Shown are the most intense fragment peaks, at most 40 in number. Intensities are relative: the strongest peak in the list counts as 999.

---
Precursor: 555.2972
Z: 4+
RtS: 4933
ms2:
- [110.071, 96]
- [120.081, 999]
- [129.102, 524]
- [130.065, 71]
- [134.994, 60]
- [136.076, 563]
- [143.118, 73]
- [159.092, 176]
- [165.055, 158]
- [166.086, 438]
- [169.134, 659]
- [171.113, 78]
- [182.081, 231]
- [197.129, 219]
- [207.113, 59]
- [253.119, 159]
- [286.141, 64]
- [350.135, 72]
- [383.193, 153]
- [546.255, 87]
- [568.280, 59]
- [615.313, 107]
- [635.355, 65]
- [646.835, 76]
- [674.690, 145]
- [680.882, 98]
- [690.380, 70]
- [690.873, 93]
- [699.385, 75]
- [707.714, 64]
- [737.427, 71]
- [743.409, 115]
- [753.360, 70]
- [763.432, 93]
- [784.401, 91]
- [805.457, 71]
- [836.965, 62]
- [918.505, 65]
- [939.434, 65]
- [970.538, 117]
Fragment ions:
ion	m/z
y1	166.086
y2	253.119
y5	615.313
y6	743.409
y8	970.538
y10²⁺	635.355
y11²⁺	699.385
y12²⁺	763.432
y13²⁺	836.965
y14²⁺	918.505
y16³⁺	674.690
y17³⁺	707.714
b2	197.129
b4	383.193
b5	546.255
b9²⁺	568.280
y11-H2O²⁺	690.380
y11-NH3²⁺	690.873
a2	169.134
internal VA-CO	143.118
internal VA	171.113
internal VAD	286.141
internal ADY	350.135
immonium F	120.081
immonium Y	136.076
immonium W	159.092
First choice: PVADYFKQWINLKKAYSF (0.99)
PTMs: none
Calculated monoisotopic mass: 2217.1623 Da
Mass error: -1.2 ppm
Explained intensity: 74%
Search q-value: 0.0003
Organism: Homo sapiens
Observed mass: 2217.160 Da

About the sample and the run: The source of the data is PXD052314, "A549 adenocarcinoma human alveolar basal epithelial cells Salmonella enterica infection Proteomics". Species listed for the study: Escherichia coli and Homo sapiens. The sample: strain: A549; material: cells. No protease step here; the peptides were measured undigested. Fragmentation: HCD; instrument: Orbitrap Exploris 480.